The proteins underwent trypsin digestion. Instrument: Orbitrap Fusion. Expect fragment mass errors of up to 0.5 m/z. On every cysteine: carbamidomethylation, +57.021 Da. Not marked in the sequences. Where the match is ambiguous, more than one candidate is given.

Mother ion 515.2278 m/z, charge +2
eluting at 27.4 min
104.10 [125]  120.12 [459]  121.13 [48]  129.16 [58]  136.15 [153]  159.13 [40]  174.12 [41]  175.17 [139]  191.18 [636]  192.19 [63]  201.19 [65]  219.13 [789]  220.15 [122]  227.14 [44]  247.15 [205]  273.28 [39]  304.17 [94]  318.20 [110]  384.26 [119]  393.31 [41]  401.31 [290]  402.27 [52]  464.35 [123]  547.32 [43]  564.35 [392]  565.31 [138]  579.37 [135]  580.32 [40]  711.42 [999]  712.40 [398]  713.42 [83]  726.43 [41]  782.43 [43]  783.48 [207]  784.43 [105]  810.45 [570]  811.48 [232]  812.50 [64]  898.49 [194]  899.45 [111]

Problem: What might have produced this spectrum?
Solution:
  MDGFDAFAR 0.99

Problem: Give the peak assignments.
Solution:
| m/z | ion |
|---|---|
| 175.17 | y1 |
| 393.31 | y3 |
| 464.35 | y4 |
| 579.37 | y5 |
| 726.43 | y6 |
| 783.48 | y7 |
| 898.49 | y8 |
| 247.15 | b2 |
| 304.17 | b3 |
| 219.13 | a2 |
| 120.12 | imm F |
| 580.32 | y5 13C |
| 899.45 | y8 13C |